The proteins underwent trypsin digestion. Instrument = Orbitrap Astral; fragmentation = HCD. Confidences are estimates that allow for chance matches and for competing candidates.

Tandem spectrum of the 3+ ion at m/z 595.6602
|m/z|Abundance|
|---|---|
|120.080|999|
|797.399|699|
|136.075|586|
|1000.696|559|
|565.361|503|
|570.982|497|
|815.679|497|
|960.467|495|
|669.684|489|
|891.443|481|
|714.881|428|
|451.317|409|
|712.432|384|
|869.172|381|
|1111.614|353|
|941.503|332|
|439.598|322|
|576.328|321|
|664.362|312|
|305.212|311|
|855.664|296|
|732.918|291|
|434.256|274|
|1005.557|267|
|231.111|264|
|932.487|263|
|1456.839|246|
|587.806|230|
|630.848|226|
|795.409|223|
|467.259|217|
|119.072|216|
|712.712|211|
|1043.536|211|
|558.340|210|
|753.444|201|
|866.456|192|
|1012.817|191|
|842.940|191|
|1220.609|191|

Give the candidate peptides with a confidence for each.
* [TMTpro]-EFTDYLFNK[TMTpro]	almost certain

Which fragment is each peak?
451.317 -> y1, 565.361 -> y2, 712.432 -> y3, 434.256 -> b1, 797.399 -> b4, 960.467 -> b5, 1220.609 -> b7, 664.362 -> b3-H2O, 120.080 -> F immonium, 136.075 -> Y immonium, 305.212 -> whole tag

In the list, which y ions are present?
y1, y2 and y3.

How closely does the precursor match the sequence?
Computed m/z 595.6620, giving -3.0 ppm error.

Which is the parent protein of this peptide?
Son of sevenless homolog 1 (SOS1, Q07889), residues 1004 to 1012 (other genes whose proteins hold it: 1).